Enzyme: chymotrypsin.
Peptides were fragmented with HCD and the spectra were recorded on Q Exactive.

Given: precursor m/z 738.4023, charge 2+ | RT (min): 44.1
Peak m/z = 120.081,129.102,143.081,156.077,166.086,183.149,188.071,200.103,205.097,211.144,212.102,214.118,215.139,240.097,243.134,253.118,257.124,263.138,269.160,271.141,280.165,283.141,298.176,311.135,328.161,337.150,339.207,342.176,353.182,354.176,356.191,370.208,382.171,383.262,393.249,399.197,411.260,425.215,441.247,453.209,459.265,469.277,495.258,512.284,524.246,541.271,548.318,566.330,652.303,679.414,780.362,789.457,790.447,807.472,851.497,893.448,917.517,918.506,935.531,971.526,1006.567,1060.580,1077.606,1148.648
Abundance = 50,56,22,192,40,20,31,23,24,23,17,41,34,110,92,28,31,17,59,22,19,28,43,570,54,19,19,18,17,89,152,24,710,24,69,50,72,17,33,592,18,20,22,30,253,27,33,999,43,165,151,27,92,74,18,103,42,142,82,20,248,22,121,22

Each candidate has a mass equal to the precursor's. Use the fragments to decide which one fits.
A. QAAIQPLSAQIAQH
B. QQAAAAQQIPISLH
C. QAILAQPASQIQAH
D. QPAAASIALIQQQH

Final answer: B, QQAAAAQQIPISLH. Series b and y, matched ions: 4 for A, 15 for B, 2 for C and 1 for D.

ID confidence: 99%
Labelled peaks: 156.08 (y1) | 269.16 (y2) | 356.19 (y3) | 469.28 (y4) | 566.33 (y5) | 679.41 (y6) | 807.47 (y7) | 935.53 (y8) | 1006.57 (y9) | 1077.61 (y10) | 1148.65 (y11) | 257.12 (b2) | 328.16 (b3) | 399.20 (b4) | 541.27 (b6) | 548.32 (y5-H2O) | 789.46 (y7-H2O) | 790.45 (y7-NH3) | 917.52 (y8-H2O) | 918.51 (y8-NH3) | 459.27 (y8-H2O++) | 1060.58 (y10-NH3) | 240.10 (b2-NH3) | 311.14 (b3-NH3) | 382.17 (b4-NH3) | 453.21 (b5-NH3) | 524.25 (b6-NH3) | 652.30 (b7-NH3) | 780.36 (b8-NH3) | 893.45 (b9-NH3) | 143.08 (internal-AA) | 183.15 (internal-IP-CO) | 200.10 (internal-QA) | 211.14 (internal-IP) | 214.12 (internal-AAA) | 271.14 (internal-QAA) | 280.17 (internal-PIS-H2O) | 298.18 (internal-PIS) | 342.18 (internal-QAAA) | 370.21 (internal-QQI) | 411.26 (internal-IPIS) | 441.25 (internal-AQQI)